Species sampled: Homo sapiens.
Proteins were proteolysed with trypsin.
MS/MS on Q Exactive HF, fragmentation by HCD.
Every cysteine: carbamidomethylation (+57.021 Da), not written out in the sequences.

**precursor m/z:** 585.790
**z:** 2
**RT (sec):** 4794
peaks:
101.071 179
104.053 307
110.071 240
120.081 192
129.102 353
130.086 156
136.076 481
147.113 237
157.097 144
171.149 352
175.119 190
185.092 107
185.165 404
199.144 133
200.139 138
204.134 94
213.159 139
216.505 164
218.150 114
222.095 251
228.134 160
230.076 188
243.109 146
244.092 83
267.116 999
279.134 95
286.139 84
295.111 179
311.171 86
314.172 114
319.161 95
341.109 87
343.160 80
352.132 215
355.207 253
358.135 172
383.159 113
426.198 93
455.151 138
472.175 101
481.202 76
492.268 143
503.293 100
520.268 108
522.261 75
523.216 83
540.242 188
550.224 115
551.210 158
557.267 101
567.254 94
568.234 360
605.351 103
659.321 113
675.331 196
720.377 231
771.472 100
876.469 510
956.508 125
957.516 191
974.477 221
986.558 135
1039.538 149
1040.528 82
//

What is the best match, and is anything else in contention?
MYGVDLHHAK - 0.99

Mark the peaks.
M immonium (104.05); H immonium (110.07); y1-H2O (129.10); y1-NH3 (130.09); Y immonium (136.08); y1 (147.11); y2-H2O (200.14); y2 (218.15); a2 (267.12); b2 (295.11); b3 (352.13); y3 (355.21); y4 (492.27); y9²⁺ (520.27); y5 (605.35); y6 (720.38); y8 (876.47); y9 (1039.54)

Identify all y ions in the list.
y1, y2, y3, y4, y5, y6, y8 and y9.

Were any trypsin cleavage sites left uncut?
No missed cleavages.